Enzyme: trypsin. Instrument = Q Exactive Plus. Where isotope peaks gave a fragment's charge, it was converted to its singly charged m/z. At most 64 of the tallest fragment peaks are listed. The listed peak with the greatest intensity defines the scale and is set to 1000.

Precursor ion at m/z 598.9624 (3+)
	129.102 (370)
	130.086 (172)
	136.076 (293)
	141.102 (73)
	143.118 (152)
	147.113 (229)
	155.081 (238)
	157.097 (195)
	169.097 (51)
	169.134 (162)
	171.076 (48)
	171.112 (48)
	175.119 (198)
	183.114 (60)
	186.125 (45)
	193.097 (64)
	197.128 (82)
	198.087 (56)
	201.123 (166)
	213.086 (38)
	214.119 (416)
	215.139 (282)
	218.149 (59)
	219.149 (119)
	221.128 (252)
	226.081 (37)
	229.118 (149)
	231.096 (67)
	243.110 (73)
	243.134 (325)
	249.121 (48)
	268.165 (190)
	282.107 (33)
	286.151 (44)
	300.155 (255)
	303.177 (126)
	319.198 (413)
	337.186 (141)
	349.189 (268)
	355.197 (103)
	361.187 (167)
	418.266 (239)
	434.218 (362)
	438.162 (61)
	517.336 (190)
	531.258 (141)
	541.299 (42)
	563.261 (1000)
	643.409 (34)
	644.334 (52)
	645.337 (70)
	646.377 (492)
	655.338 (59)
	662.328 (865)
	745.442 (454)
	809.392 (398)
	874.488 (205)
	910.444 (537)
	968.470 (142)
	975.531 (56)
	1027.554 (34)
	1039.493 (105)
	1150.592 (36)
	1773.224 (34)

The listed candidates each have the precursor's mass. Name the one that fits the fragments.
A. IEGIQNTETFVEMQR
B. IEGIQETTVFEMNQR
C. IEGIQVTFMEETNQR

A = IEGIQNTETFVEMQR.

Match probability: 99%
Peak identities: 175.119 y1+ | 215.139 a2+ | 243.134 b2+ | 286.151 y2-NH3+ | 300.155 b3+ | 303.177 y2+ | 434.218 y3+ | 541.299 b5+ | 563.261 y4+ | 655.338 b6+ | 662.328 y5+ | 809.392 y6+ | 910.444 y7+ | 968.470 b9-H2O+ | 1039.493 y8+